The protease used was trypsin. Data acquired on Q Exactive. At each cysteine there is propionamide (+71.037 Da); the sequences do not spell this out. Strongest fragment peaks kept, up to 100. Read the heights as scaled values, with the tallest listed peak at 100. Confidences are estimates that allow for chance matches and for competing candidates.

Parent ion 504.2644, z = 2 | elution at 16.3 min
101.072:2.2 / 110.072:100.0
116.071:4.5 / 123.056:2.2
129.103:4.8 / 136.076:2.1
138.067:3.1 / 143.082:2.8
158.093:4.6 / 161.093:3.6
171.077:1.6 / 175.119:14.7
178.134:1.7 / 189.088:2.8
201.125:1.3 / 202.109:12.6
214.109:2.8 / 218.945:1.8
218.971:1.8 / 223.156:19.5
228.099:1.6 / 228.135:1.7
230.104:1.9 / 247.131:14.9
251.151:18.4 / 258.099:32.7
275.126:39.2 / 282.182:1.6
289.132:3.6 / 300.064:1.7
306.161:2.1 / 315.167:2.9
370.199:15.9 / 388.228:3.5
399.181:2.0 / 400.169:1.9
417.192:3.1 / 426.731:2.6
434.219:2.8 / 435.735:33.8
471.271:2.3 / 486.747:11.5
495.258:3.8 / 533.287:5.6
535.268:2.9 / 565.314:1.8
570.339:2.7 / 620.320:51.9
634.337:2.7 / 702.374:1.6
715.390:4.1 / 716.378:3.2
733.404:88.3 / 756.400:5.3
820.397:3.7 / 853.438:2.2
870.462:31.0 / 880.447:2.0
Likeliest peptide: HHLSVQMR - 99%
PTMs: none; Formula: C42H70N16O11S; Monoisotopic mass: 1006.5131 Da; Precursor mass error: +1.2 ppm; Share of listed intensity explained: 78%; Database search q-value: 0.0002; Neutral mass: 1006.514 Da; Order not shown by the fragments: none
Matched peaks:
m/z 110.072: imm(H)
m/z 733.404: y(6)
m/z 620.320: y(5)
m/z 275.126: b(2)
m/z 435.735: y(7)++
m/z 870.462: y(7)
m/z 223.156: int HL-CO
m/z 251.151: int HL
m/z 370.199: b(3)-H2O
m/z 247.131: a(2)
m/z 175.119: y(1)
m/z 533.287: y(4)
m/z 158.093: y(1)-NH3
m/z 715.390: y(6)-H2O
m/z 495.258: precursor-H2O++
m/z 289.132: y(2)-NH3
m/z 716.378: y(6)-NH3
m/z 417.192: y(3)-NH3
m/z 315.167: int SVQ
m/z 434.219: y(3)
m/z 426.731: y(7)-H2O++
m/z 101.072: imm(Q)
m/z 853.438: y(7)-NH3
m/z 306.161: y(2)
m/z 228.135: int VQ
m/z 702.374: b(6)
m/z 201.125: int LS